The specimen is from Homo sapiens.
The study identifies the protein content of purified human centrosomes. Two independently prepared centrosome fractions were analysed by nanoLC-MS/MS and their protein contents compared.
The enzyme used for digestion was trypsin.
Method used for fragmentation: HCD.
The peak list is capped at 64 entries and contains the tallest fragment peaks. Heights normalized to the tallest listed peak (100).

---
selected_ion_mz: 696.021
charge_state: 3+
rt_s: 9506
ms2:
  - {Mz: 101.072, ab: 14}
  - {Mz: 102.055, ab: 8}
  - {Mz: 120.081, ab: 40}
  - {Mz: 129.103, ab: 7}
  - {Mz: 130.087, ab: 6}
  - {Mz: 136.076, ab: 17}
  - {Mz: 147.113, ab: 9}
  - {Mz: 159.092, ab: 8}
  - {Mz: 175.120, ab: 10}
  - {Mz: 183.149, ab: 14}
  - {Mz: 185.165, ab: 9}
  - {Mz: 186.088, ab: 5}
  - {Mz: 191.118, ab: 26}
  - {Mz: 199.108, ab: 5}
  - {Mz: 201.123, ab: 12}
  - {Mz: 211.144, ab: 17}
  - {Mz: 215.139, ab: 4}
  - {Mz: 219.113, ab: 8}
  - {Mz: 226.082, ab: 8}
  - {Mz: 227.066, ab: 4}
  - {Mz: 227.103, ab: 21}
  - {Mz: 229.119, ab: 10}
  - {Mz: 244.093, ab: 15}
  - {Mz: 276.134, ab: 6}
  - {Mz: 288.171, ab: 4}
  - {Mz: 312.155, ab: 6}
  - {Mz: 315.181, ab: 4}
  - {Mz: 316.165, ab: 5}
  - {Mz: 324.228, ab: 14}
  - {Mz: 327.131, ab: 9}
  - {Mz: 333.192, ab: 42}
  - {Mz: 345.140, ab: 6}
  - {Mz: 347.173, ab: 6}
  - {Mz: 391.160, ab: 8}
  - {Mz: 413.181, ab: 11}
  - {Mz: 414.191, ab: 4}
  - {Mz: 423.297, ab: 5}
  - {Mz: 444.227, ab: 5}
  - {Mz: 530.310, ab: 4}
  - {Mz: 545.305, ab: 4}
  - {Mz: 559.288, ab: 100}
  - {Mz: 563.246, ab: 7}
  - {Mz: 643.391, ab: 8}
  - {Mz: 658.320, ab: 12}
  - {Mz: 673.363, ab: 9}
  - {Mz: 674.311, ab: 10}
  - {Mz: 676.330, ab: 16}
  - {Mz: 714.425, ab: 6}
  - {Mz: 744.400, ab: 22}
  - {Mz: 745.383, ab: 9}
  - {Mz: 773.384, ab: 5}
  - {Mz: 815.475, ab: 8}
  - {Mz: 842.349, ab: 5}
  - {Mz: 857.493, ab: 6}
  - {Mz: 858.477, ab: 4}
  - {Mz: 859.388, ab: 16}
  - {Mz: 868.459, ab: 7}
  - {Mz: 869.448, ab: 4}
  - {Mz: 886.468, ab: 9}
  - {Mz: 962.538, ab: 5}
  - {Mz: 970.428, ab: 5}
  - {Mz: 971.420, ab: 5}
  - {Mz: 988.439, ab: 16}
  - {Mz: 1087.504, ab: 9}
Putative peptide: AFQDTLPLLVENADPEWK (prob. 99%)
Share of listed intensity explained: 79%
Protein: Centrosomal protein of 152 kDa (CEP152, O94986)
Neutral mass: 2085.041 Da
Order not shown by the fragments: A1-F2, D4-T5, N12-A13, P15-E16
Ions assigned: 147.113 y1 +K; 333.192 y2 +W; 559.288 y4 +PE; 674.311 y5 +D; 859.388 y7 +NA; 988.439 y8 +E; 1087.504 y9 +V; 219.113 b2 +AF; 347.173 b3 +Q; 563.246 b5 +DT; 676.330 b6 +L; 773.384 b7 +P; 886.468 b8 +L; 129.103 y1-H2O; 130.087 y1-NH3; 315.181 y2-H2O; 316.165 y2-NH3; 444.227 y3-H2O; 970.428 y8-H2O; 971.420 y8-NH3; 658.320 b6-H2O; 868.459 b8-H2O; 869.448 b8-NH3; 191.118 a2; 858.477 a8; 183.149 LP-CO internal; 186.088 NA internal; 199.108 PE-CO internal; 201.123 VE-CO internal; 211.144 LP internal; 215.139 TL internal; 227.103 PE internal; 229.119 VE internal; 244.093 QD internal; 276.134 FQ internal; 324.228 LPL internal; 327.131 QDT-H2O internal; 345.140 QDT internal; 391.160 FQD internal; 413.181 PEW internal; 423.297 PLLV internal; 101.072 Imm-Q; 102.055 Imm-E; 120.081 Imm-F; 159.092 Imm-W